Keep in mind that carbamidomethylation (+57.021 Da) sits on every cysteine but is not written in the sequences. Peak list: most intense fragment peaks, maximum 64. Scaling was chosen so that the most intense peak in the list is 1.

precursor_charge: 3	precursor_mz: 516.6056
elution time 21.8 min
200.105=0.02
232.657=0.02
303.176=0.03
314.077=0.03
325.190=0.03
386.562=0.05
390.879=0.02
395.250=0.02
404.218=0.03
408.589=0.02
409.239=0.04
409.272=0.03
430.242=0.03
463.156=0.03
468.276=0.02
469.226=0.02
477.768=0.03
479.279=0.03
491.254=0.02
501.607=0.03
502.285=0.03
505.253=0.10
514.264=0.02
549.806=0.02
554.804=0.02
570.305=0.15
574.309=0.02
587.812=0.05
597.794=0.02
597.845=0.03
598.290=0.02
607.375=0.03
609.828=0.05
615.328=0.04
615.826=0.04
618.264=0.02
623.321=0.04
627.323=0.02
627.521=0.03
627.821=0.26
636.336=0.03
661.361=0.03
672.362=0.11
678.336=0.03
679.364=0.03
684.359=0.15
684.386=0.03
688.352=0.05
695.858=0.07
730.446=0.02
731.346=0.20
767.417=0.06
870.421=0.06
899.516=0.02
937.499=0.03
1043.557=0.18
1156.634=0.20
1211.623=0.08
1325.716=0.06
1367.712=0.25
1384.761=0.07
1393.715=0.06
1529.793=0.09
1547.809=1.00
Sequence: YLDLRRPEMAQR
Match confidence: 99%
Could also be: none in contention
Mods: none
Error: -5.7 ppm
Intensity explained: 64%
Source protein: Aspartate--tRNA ligase (aspS, Q8XCI7)
Taxon: Escherichia coli
Neutral mass: 1546.795 Da
Interpreted peaks: 303.176 -> y2; 505.253 -> y4; 731.346 -> y6; 1156.634 -> y9; 636.336 -> y10(2+); 1384.761 -> y11; 661.361 -> b5; 409.239 -> b6(2+); 1043.557 -> b8; 587.812 -> b9(2+); 623.321 -> b10(2+); 870.421 -> y7-17; 570.305 -> y9-17(2+); 627.323 -> y10-18(2+); 627.821 -> y10-17(2+); 1367.712 -> y11-17; 684.359 -> y11-17(2+); 678.336 -> b11-18(2+); 1547.809 -> precursor

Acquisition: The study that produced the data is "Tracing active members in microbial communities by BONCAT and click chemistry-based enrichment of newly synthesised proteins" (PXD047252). Species in the dataset: Saccharomyces cerevisiae and Escherichia coli str. K-12 substr. W3110. Sample conditions: extract: newly synthesised protein eluate (amino acid-blocked streptavidin beads). Enzyme used for proteolysis: trypsin. Tandem mass spectra were obtained on Bruker Daltonics timsTOF series.